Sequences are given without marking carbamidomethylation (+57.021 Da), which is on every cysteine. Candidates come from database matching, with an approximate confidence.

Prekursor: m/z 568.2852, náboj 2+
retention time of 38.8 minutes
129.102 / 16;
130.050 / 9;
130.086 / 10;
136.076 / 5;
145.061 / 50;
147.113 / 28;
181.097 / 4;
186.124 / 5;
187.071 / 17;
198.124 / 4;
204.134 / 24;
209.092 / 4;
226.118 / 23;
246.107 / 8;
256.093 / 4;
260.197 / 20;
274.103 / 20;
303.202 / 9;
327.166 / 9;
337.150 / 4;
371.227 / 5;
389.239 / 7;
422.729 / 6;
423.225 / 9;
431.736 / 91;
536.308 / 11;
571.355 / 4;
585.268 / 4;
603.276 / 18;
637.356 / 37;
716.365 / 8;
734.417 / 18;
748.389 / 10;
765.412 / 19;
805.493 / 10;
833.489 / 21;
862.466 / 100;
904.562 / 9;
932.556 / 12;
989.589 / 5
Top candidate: SGEPQTFELK [0.99]
Elemental formula: C50H78N12O18; Precursor mass error: +0.1 ppm; Matched intensity: 78%; Neutral mass: 1134.556 Da; Order taken from the database: S1-G2
Marked peaks: 129.102 y1-H2O+, 130.086 y1-NH3+, 145.061 b2+, 147.113 y1+, 187.071 internal-GE, 198.124 internal-PQ-CO, 226.118 internal-PQ, 246.107 a3+, 256.093 b3-H2O+, 260.197 y2+, 274.103 b3+, 327.166 internal-PQT, 371.227 y3-H2O+, 389.239 y3+, 422.729 y7-H2O++, 423.225 y7-NH3++, 431.736 y7++, 536.308 y4+, 603.276 internal-PQTFE, 637.356 y5+, 716.365 internal-PQTFEL, 748.389 y6-NH3+, 765.412 y6+, 862.466 y7+
Further peaks fit a co-eluting peptide: RITISYVVGK [z=2] - 204.134 y2+, 303.202 y3+, 571.355 b5+, 734.417 b6+, 833.489 b7+, 932.556 b8+

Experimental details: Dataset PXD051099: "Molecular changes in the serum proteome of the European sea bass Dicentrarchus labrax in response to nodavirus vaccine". The sample was sourced from Dicentrarchus labrax. Protein digestion was performed with trypsin. Acquisition was done on Orbitrap Exploris 480.